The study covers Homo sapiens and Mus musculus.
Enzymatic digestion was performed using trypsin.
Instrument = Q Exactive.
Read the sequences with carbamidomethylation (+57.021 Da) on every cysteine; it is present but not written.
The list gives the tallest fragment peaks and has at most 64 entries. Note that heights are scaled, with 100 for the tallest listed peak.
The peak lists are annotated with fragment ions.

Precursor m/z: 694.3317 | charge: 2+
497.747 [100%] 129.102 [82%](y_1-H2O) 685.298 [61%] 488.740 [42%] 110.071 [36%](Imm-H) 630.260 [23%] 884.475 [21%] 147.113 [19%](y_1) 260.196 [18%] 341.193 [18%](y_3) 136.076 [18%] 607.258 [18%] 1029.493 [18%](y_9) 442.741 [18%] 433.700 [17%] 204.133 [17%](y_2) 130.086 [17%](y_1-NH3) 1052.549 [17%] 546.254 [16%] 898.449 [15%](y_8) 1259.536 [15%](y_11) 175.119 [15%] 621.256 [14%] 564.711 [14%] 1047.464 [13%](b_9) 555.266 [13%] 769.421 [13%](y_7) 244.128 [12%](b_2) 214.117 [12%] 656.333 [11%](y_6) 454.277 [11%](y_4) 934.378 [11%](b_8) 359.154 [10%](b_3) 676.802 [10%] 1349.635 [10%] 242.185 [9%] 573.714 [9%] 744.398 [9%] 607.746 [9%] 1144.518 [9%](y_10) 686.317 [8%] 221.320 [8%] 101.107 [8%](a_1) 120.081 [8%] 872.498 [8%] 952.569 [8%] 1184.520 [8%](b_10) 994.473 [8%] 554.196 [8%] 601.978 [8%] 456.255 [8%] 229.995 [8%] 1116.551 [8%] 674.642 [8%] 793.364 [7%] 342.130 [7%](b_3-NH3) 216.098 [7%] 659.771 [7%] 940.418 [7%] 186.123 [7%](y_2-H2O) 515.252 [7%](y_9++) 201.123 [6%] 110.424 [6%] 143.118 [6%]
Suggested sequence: KDDMELSDLHGK
Estimated confidence: 0.99
Other contenders: none in contention
Elemental formula: C57H94N16O22S
Calculated mass: 1386.6449 Da
Error: +2.8 ppm
Explained intensity: 36%
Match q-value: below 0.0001
From protein: Pyruvate dehydrogenase phosphatase regulatory subunit, mitochondrial (PDPR, Q8NCN5)
Taxon: Homo sapiens